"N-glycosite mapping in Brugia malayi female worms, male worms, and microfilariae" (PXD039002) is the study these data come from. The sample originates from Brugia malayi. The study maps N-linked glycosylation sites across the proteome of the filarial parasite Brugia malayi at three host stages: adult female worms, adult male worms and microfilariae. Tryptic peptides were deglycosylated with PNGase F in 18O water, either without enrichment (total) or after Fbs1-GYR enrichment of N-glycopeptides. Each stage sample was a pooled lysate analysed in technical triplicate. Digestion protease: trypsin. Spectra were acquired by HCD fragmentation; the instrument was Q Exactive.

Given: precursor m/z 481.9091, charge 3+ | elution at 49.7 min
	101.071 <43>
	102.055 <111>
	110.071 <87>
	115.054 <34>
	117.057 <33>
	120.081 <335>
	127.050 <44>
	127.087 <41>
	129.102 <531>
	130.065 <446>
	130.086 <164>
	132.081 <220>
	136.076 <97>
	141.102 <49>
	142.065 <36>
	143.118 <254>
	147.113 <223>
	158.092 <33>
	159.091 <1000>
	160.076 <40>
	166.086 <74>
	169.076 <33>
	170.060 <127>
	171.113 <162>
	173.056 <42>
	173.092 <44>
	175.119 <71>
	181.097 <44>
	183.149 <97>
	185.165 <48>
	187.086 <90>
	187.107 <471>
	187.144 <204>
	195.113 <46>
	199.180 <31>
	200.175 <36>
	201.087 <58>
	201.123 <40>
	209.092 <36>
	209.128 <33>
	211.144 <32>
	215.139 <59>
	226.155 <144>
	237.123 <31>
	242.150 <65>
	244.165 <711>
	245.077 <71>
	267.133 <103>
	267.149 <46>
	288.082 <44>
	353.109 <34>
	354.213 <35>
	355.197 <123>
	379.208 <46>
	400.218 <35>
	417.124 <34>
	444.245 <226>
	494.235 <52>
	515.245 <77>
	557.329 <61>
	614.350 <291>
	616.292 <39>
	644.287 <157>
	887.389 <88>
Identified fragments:
ion	m/z
imm E	102.055
y1-H2O	129.102
y1-NH3	130.086
internal GI-CO	143.118
y1	147.113
imm W	159.091
internal GI	171.113
internal GD	173.056
internal AE-CO	173.092
y3^2	187.107
a2	200.175
internal AE	201.087
b2-NH3	211.144
y2-H2O	226.155
internal GIA	242.150
y2	244.165
internal DE	245.077
internal GDD	288.082
y3-H2O	355.197
b4	400.218
internal GDDE	417.124
y4	444.245
b5	515.245
y5	557.329
y6	614.350
a6	616.292
b6	644.287
b8	887.389
ID: KVGDDEWGIAEPK
Match probability: 99%
Mods: none
Formula: C64H98N16O22
Calculated monoisotopic mass: 1442.7042 Da
Mass error: +0.9 ppm
Matched intensity: 64%
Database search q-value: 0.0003
Measured neutral mass: 1442.705 Da
Order not fixed by the main ion series: K1-D4